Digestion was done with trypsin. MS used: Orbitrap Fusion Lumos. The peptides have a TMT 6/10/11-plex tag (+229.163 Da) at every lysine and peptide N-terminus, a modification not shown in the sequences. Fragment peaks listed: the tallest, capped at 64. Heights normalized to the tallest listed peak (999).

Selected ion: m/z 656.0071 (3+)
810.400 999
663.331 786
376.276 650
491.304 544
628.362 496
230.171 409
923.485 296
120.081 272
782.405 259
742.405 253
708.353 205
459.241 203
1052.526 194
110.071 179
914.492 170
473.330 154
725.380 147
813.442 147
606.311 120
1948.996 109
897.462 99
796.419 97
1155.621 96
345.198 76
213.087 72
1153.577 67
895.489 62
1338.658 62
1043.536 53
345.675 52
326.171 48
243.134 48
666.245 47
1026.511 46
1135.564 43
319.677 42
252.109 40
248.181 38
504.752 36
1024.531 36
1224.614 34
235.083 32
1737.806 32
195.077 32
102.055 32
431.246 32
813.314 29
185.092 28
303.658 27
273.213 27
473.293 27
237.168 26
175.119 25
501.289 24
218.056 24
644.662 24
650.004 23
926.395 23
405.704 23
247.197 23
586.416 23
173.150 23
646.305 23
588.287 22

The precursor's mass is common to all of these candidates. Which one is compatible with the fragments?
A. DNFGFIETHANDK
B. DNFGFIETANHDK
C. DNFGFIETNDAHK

DNFGFIETANHDK, labeled B. b and y ions with a match: 13 for A, 17 for B and 12 for C.

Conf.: 99%
Labelled peaks:
b5: 810.400
b4: 663.331
y1: 376.276
y2: 491.304
y3: 628.362
intact tag: 230.171
b6: 923.485
imm. F: 120.081
a5: 782.405
y4: 742.405
b2: 459.241
b7: 1052.526
imm. H: 110.071
y6: 914.492
y4-NH3: 725.380
y5: 813.442
b3: 606.311
y6-NH3: 897.462
y5-NH3: 796.419
b1: 345.198
b8: 1153.577
a6: 895.489
b10: 1338.658
y7: 1043.536
internal IE: 243.134
y7-NH3: 1026.511
b8-H2O: 1135.564
internal NH: 252.109
a7: 1024.531
b9: 1224.614
imm. E: 102.055
a2: 431.246
y2-H2O: 473.293
prec-H2O(3+): 650.004
b4-NH3: 646.305